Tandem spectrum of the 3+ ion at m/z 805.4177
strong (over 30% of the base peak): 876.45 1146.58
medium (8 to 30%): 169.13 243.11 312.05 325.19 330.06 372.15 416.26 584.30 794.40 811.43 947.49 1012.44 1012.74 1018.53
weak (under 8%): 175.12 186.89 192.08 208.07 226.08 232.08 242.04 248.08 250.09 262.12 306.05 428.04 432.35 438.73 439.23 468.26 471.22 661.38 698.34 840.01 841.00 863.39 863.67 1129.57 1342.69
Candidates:
1) NQEVLNIFNPVQAAPTFDQIR - confident
Mods: none; Calculated monoisotopic mass: 2413.2390 Da; Precursor error: -3.2 ppm; Share of listed intensity explained: 68%; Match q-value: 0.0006; Protein: DNA-directed RNA polymerase subunit beta' (rpoC, Q9AAU1); Organism: Caulobacter vibrioides; Measured neutral mass: 2413.231 Da
Matched peaks: 175.12 = y1 | 416.26 = y3 | 876.45 = y7 | 438.73 = y7++ | 947.49 = y8 | 1018.53 = y9 | 1146.58 = y10 | 1342.69 = y12 | 243.11 = b2 | 372.15 = b3 | 471.22 = b4 | 584.30 = b5 | 698.34 = b6 | 811.43 = b7 | 1129.57 = y10-NH3 | 226.08 = b2-NH3 | 794.40 = b7-NH3 | 262.12 = FN internal | 325.19 = PVQ internal | 439.23 = NPVQ internal

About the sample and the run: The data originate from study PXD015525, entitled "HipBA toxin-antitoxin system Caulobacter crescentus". Organism: Caulobacter vibrioides NA1000. Recorded for this sample: strain: NA1000; material: cells; genotype: wild type; time: exponential phase; medium: PYE; extract: SCX fraction, IMAC phosphopeptide enrichment. The enzyme used for digestion was trypsin. Data were collected with HCD fragmentation on Q Exactive.